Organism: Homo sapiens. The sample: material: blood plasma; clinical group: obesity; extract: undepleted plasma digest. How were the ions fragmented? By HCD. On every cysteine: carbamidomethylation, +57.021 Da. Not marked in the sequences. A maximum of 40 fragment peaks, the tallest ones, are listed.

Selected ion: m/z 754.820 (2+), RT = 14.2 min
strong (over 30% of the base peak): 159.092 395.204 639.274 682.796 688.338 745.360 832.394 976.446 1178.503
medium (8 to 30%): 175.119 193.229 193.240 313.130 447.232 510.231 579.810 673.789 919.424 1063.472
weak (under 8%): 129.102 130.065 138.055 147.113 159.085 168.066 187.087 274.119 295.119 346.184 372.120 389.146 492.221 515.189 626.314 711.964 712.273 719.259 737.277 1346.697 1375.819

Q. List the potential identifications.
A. {"GSWN[+0.9840]SGSSGPGSTGNR": "99%"}

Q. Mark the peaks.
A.
- immonium W, 159.092
- y13, 1178.503
- y11, 976.446
- y9, 832.394
- y8, 745.360
- y14 2+, 682.796
- y7, 688.338
- y12, 1063.472
- y10, 919.424
- y1, 175.119
- b3-H2O, 313.130
- y14-H2O 2+, 673.789
- y4, 447.232
- y3, 346.184
- internal SWN[+0.9840], 389.146
- internal SW, 274.119
- b5-H2O, 515.189